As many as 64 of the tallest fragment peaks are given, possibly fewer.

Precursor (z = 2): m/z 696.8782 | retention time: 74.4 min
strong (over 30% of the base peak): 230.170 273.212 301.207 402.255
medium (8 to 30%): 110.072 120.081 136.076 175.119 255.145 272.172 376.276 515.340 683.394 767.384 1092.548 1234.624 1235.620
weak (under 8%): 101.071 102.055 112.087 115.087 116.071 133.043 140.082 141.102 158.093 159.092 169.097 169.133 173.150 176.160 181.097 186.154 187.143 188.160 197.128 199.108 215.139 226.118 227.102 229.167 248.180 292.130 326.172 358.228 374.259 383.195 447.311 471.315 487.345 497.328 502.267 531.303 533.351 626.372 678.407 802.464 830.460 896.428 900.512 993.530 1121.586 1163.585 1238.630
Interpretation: (tmt)-APVEGFYQPR
Match probability: 99%
Chemical formula: C62[13C]4H98N15[15N]O17 | Precursor mass error: +1.3 ppm | Matched intensity: 63% | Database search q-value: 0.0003 | Residues the ladder does not order: P2-V3
Ions assigned:
| m/z | ion |
|---|---|
| 175.119 | y1 |
| 272.172 | y2 |
| 767.384 | y6 |
| 896.428 | y7 |
| 1092.548 | y9 |
| 301.207 | b1 |
| 497.328 | b3 |
| 626.372 | b4 |
| 683.394 | b5 |
| 830.460 | b6 |
| 993.530 | b7 |
| 1121.586 | b8 |
| 158.093 | y1-NH3 |
| 255.145 | y2-NH3 |
| 273.212 | a1 |
| 802.464 | a6 |
| 169.133 | PV-CO internal |
| 197.128 | PV internal |
| 226.118 | QP internal |
| 292.130 | YQ internal |
| 326.172 | PVE internal |
| 383.195 | PVEG internal |
| 101.071 | Imm-Q |
| 102.055 | Imm-E |
| 112.087 | Imm-R-NH3 |
| 120.081 | Imm-F |
| 136.076 | Imm-Y |
| 230.170 | intact tag |

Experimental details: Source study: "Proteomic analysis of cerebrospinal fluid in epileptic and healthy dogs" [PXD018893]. Species sampled: Canis lupus familiaris. Recorded for this sample: material: cerebrospinal fluid. Proteins were proteolysed with trypsin. Measurements were performed with Q Exactive Plus as the instrument.